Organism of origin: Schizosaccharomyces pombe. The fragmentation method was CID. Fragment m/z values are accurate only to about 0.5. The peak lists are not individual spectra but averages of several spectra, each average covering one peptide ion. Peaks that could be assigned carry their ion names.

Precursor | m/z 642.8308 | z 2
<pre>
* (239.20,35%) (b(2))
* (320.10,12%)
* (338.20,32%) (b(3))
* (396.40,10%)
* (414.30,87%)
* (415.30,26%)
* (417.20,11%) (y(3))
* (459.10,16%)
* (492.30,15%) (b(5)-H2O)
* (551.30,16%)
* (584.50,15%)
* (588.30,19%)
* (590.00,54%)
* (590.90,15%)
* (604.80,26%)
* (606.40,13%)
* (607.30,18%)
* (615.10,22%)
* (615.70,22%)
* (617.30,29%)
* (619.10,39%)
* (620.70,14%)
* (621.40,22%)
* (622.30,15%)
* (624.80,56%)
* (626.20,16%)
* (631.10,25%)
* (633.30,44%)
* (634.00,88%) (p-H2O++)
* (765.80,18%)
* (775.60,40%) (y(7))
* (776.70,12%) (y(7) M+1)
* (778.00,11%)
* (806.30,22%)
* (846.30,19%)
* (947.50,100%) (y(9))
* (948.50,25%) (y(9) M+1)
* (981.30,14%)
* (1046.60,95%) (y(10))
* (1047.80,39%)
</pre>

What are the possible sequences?
THVTASEAAIER
Confidence: 99%